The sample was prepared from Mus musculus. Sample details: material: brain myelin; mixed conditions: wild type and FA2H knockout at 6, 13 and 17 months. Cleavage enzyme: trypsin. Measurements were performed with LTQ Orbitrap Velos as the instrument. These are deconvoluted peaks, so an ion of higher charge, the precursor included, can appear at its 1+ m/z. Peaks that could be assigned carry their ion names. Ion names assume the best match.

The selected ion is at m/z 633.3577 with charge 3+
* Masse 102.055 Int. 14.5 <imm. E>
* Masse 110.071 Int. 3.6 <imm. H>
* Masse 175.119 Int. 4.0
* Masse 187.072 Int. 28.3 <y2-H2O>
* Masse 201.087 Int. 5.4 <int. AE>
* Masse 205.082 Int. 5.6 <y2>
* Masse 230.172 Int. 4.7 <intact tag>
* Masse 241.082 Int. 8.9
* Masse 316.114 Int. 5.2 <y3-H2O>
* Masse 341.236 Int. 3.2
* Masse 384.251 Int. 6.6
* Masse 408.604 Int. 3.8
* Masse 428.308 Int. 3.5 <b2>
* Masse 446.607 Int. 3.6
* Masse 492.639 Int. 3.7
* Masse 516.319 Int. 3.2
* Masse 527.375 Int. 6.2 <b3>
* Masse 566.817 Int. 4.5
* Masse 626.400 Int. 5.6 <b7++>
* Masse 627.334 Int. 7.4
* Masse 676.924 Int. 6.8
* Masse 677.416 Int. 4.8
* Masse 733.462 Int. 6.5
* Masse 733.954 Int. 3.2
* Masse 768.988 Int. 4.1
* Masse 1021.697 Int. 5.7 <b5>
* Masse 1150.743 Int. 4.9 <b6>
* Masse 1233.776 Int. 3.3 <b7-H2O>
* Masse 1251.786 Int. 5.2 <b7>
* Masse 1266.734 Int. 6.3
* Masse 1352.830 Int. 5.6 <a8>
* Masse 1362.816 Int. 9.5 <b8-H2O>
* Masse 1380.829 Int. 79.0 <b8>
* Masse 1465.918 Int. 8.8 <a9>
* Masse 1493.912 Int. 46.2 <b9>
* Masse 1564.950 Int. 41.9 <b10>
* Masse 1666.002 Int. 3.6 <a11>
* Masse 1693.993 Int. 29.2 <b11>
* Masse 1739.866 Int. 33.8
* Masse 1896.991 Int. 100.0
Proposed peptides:
- (tmt)-VVVHK(tmt)ETELAEEG 99%
Monoisotopic mass: 1897.0562 Da | Mass error: -2.6 ppm | Bonds covered: 9 of 12 | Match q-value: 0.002 | Source protein: Band 4.1-like protein 2 (Epb41l2, O70318) | Observed mass: 1897.051 Da | Termini: one end was not made by the enzyme | Stretches of unproven order: V1-V2, H4-K5, E12-G13